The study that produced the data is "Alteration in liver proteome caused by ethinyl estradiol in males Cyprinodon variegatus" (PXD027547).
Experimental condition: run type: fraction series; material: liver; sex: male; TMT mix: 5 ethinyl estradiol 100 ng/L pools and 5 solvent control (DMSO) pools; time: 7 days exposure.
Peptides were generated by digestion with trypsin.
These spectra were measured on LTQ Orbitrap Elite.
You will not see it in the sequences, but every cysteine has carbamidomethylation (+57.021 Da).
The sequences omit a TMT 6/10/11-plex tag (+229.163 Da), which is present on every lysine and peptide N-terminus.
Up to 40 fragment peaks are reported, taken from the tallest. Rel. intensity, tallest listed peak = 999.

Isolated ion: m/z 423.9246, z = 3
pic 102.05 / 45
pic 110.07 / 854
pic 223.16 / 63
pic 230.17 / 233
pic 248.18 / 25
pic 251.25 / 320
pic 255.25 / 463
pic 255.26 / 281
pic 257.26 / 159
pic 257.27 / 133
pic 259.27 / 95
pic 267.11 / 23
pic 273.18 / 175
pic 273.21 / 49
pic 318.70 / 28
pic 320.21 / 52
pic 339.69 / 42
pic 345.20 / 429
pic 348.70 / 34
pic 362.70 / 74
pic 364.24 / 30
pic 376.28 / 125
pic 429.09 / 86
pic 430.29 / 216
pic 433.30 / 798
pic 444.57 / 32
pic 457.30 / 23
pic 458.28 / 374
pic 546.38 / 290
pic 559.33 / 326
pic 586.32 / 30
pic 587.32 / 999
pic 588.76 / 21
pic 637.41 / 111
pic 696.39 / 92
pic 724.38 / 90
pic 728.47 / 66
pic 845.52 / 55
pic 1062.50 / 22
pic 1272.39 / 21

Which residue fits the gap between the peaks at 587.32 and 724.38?
With a residue mass of 137.06, histidine (H) matches the gap of 137.06.

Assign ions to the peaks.
imm. E 102.05
imm. H 110.07
cleaved tag 230.17
internal EH 267.11
b1 345.20
b4++ 362.70
y1 376.28
a2 430.29
y2 433.30
b2 458.28
y3 546.38
a3 559.33
b3 587.32
a4 696.39
b4 724.38

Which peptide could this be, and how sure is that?
DLEHIGK (99%)

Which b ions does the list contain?
b1, b2, b3 and b4.